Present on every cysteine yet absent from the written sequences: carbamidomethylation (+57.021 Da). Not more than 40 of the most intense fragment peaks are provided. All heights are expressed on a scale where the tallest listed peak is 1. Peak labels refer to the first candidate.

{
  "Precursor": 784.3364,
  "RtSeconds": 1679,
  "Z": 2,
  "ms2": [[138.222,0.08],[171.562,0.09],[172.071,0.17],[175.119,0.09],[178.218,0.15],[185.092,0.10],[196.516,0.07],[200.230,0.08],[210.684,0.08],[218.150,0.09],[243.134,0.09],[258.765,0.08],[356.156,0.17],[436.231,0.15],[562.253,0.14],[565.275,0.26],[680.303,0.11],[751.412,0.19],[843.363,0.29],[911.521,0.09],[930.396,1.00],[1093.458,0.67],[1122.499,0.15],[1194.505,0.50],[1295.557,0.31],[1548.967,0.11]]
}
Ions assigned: 175.119: y1 | 436.231: y3 | 565.275: y4 | 680.303: y5 | 843.363: y6 | 930.396: y7 | 1093.458: y8 | 1194.505: y9 | 1295.557: y10 | 172.071: b2 | 356.156: b4-H2O
Likeliest peptide: GNTTTYSYDEFNR [confident]
Modifications: none; Chemical formula: C67H94N18O26; Calculated monoisotopic mass: 1566.6587 Da; Precursor error: -0.3 ppm; Explained intensity: 70%; Protein match: YD repeat protein (Fjoh_2667, A5FDH9); Residues: 1119-1131

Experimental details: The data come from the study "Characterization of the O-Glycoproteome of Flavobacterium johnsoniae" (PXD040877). Sample source (organism): Flavobacterium johnsoniae UW101. Recorded for this sample: strain: UW101; extract: SDS-PAGE gel bands, trypsin digest. Digestion was done with trypsin. The data come from Orbitrap Fusion Lumos.